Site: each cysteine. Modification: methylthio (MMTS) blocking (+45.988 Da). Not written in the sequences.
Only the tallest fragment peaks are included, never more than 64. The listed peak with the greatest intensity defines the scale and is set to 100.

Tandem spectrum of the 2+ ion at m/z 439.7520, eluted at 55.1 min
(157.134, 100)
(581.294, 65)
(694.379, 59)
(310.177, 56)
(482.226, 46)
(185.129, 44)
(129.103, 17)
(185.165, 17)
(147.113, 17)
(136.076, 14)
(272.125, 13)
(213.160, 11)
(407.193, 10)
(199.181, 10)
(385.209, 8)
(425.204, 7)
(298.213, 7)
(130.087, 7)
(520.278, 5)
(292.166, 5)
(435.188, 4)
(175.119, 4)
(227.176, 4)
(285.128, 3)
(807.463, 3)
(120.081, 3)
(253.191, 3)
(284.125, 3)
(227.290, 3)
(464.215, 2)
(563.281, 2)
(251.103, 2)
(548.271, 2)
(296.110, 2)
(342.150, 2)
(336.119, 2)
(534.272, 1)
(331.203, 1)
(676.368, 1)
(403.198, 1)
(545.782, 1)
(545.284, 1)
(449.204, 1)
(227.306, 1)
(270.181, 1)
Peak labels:
  147.113 y1 +K
  310.177 y2 +Y
  425.204 y3 +D
  482.226 y4 +G
  581.294 y5 +V
  694.379 y6 +I
  807.463 y7 +L
  185.129 b2 +AL
  298.213 b3 +I
  129.103 y1-H2O
  130.087 y1-NH3
  292.166 y2-H2O
  407.193 y3-H2O
  464.215 y4-H2O
  563.281 y5-H2O
  676.368 y6-H2O
  157.134 a2
  185.165 int. IV-CO
  199.181 int. LI-CO
  213.160 int. IV
  227.176 int. LI
  270.181 int. IVG
  272.125 int. VGD
  336.119 int. GDY
  385.209 int. IVGD
  435.188 int. VGDY
  136.076 immonium Y
Ranking:
* ALIVGDYK | near certain, 99%
Modified residues: none
Calculated mass: 877.4909 Da
Precursor error: -1.7 ppm
Intensity explained: 93%
Cleavages seen: 7 of 7
Neutral mass: 877.489 Da
Order taken from the database: none

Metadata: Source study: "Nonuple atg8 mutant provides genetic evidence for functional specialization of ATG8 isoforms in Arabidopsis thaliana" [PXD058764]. Origin (species): Arabidopsis thaliana. Recorded for this sample: strain: Col-0; material: seedlings, 7-day-old; extract: streptavidin pull-down of biotinylated proteins, on-bead trypsin digest. Cleavage enzyme: trypsin. Data were collected with HCD fragmentation on Orbitrap Exploris 480.